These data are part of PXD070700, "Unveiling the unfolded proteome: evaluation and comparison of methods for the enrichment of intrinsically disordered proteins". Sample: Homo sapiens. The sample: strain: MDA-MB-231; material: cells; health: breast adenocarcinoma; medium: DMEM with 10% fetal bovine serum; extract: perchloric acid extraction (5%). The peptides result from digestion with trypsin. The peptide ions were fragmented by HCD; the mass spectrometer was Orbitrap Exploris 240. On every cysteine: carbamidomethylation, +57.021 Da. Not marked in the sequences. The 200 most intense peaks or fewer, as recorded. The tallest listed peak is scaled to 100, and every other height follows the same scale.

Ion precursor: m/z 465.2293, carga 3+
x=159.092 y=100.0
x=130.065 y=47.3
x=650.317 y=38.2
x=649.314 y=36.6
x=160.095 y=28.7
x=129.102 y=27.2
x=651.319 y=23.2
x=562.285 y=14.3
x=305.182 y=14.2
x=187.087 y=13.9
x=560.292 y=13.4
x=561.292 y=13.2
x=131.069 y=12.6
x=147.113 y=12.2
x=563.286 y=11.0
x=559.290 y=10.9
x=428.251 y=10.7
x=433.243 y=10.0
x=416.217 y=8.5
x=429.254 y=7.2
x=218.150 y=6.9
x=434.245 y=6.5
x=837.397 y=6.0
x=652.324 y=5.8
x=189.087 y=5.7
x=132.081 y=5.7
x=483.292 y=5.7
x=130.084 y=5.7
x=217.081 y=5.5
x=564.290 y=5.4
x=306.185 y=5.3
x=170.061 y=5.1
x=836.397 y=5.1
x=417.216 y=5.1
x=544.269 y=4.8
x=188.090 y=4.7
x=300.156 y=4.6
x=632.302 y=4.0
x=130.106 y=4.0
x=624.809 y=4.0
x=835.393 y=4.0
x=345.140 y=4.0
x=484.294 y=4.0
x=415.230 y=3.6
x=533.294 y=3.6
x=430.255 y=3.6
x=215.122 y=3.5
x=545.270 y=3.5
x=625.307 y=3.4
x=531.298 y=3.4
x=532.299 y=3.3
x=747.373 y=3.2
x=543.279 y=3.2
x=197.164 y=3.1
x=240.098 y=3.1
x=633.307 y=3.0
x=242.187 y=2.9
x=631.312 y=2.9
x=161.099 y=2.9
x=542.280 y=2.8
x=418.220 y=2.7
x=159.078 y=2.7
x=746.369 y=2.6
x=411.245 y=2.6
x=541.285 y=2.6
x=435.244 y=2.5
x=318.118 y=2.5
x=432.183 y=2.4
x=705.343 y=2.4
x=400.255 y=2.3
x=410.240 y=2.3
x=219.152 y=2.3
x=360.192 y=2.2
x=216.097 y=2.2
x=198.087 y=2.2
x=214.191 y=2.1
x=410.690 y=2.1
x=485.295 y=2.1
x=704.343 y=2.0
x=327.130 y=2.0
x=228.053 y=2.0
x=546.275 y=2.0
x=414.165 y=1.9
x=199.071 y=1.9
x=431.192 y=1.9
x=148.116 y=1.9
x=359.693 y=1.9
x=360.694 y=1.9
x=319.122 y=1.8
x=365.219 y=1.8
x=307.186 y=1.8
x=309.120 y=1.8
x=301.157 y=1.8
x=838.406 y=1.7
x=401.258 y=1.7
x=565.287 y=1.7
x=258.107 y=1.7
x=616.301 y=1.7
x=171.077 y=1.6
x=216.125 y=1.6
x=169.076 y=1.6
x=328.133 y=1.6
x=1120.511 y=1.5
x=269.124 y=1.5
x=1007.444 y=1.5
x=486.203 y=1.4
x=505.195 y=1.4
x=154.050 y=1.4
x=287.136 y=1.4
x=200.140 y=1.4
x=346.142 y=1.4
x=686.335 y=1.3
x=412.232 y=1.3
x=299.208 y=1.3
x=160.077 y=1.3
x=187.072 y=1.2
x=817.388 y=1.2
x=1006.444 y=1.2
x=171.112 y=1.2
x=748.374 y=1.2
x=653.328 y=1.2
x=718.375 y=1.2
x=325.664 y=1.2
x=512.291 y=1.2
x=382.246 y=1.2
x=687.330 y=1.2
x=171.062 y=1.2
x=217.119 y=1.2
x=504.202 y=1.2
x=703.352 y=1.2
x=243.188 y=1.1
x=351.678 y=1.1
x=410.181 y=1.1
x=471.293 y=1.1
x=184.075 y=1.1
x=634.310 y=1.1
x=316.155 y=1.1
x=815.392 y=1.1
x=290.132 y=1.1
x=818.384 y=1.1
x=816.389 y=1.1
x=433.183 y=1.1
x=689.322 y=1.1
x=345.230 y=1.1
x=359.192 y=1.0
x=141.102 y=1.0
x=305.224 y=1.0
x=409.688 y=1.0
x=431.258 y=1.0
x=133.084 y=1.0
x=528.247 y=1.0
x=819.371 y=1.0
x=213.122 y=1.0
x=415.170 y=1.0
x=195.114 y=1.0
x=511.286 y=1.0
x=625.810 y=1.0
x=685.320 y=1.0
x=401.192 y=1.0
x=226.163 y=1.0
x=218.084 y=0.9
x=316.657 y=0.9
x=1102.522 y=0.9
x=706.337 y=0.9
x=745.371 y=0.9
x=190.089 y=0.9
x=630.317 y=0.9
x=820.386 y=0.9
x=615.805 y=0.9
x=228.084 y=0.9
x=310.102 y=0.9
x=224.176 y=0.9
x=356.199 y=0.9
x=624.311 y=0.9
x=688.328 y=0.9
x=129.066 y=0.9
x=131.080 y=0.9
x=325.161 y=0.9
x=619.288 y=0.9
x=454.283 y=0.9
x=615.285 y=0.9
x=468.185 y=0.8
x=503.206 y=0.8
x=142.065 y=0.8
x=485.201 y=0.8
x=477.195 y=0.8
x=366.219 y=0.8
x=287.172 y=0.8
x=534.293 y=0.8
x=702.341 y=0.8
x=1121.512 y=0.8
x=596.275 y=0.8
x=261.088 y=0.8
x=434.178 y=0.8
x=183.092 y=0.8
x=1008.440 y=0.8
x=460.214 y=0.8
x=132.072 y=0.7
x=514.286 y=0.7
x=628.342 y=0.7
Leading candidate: KLGEMWSEQSAK, firm, 99%
PTMs: none
Formula: C60H96N16O20S
Calculated mass: 1392.6708 Da
Cleavages seen: 10 of 11
Source protein: High mobility group protein B2 (HMGB2, P26583)
Precursor neutral mass: 1392.666 Da
Annotated peaks: 129.102 -> y1-H2O | 130.084 -> y1-NH3 | 130.106 -> y1-H2O isotope | 131.080 -> int(SA-CO) | 141.102 -> b3-H2O²⁺ | 147.113 -> y1 | 148.116 -> y1 isotope | 159.078 -> int(SA) | 159.092 -> immonium W | 160.095 -> immonium W isotope | 161.099 -> immonium W 2nd isotope | 171.112 -> int(LG) | 187.072 -> int(GE) | 189.087 -> int(SE-CO) | 190.089 -> int(SE-CO) isotope | 198.087 -> int(QS-H2O) | 199.071 -> int(SE-H2O) | 200.140 -> y2-H2O | 214.191 -> a2 | 216.097 -> int(QS) | 217.081 -> int(SE) | 218.084 -> int(SE) isotope | 218.150 -> y2 | 219.152 -> y2 isotope | 224.176 -> b2-H2O | 240.098 -> int(EQ-H2O) | 242.187 -> b2 | 243.188 -> b2 isotope | 258.107 -> int(EQ) | 261.088 -> int(EM) | 269.124 -> int(QSA-H2O) | 287.136 -> int(QSA) | 287.172 -> y3-H2O | 299.208 -> b3 | 300.156 -> int(LGE) | 301.157 -> int(LGE) isotope | 305.182 -> y3 | 306.185 -> y3 isotope | 307.186 -> y3 2nd isotope | 316.155 -> y6-H2O²⁺ | 325.161 -> y6²⁺ | 327.130 -> int(SEQ-H2O) | 345.140 -> int(SEQ) | 346.142 -> int(SEQ) isotope | 400.255 -> a4 | 409.688 -> y7-NH3²⁺ | 410.240 -> b4-H2O | 415.230 -> y4-H2O | 416.217 -> y4-NH3 | 417.216 -> y4-NH3 isotope | 418.220 -> y4-NH3 2nd isotope | 428.251 -> b4 | 433.243 -> y4 | 531.298 -> a5 | 541.285 -> b5-H2O | 544.269 -> y5-H2O | 545.270 -> y5-H2O isotope | 546.275 -> y5-H2O 2nd isotope | 559.290 -> b5 | 562.285 -> y5 | 563.286 -> y5 isotope | 564.290 -> y5 2nd isotope | 615.285 -> b11-H2O²⁺ | 649.314 -> y6 | 745.371 -> b6 | 817.388 -> y7-H2O | 835.393 -> y7